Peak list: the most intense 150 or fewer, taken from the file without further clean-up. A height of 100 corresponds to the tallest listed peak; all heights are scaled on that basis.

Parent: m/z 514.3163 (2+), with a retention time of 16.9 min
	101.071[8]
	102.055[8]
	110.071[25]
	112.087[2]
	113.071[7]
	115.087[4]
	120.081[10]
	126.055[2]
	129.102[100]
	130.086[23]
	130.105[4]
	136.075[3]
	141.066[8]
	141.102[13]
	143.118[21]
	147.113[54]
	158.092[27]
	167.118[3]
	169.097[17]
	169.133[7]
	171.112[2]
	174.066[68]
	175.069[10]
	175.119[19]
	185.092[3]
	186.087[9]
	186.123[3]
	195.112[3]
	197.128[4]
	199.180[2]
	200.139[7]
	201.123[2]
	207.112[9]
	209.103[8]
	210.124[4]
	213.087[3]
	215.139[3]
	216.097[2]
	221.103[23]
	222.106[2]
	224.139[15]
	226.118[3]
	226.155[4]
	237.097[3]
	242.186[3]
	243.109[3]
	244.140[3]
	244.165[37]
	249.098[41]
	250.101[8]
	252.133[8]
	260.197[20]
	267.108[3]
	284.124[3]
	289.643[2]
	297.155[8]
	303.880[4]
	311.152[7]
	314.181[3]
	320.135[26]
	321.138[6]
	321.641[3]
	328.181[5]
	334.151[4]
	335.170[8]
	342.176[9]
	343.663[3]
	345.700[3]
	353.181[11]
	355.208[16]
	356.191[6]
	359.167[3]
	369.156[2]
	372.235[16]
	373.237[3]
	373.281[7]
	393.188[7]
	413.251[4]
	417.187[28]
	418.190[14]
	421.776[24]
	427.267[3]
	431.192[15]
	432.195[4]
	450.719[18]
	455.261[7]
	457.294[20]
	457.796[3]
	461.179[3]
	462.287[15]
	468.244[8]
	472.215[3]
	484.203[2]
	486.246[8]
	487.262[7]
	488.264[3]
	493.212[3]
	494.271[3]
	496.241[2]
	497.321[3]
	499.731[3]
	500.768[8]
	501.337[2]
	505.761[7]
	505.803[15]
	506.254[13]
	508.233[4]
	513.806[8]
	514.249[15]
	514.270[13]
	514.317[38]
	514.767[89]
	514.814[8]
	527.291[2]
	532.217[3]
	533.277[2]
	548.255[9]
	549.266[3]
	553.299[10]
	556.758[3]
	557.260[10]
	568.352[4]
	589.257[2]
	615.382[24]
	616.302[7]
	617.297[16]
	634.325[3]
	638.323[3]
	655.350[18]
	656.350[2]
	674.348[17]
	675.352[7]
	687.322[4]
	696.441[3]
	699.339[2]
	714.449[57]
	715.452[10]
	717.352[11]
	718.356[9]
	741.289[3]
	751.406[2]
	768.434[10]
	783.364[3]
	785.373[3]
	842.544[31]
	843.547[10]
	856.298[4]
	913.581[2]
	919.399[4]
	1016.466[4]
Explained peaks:
147.113 y1 +K
260.197 y2 +L
373.281 y3 +L
501.337 y4 +Q
615.382 y5 +N
714.449 y6 +V
842.544 y7 +K
421.776 y7++
913.581 y8 +A
457.294 y8++
186.087 b2 +NA
314.181 b3 +K
413.251 b4 +V
527.291 b5 +N
655.350 b6 +Q
328.181 b6++
768.434 b7 +L
129.102 y1-H2O
130.086 y1-NH3
242.186 y2-H2O
297.155 b3-NH3
638.323 b6-NH3
751.406 b7-NH3
158.092 a2
505.803 precursor-NH3++
514.317 precursor++
342.176 internal-VNQ
356.191 internal-NQL
455.261 internal-VNQL
101.071 immonium Q
130.105 y1-H2O iso1
457.796 y8++ iso1
656.350 b6 iso1
715.452 y6 iso1
843.547 y7 iso1
Suggested sequence: NAKVNQLLK
Confidence: 99%
Other contenders: none in contention
Mods: none
Elemental formula: C45H82N14O13
Precursor error: -0.5 ppm
Explained intensity: 36%
Cleavages seen: 8 of 8
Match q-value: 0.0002
Organism: Homo sapiens
Precursor neutral mass: 1026.618 Da
Order not shown by the fragments: none

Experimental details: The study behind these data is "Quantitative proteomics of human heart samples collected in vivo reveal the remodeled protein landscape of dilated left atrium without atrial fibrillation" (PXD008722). Species sampled: Homo sapiens. Conditions of this sample: material: right atrium biopsy; clinical group: mitral valve regurgitation; fraction: 1. Proteolytic enzyme: trypsin. Recorded with HCD fragmentation (instrument: Q Exactive).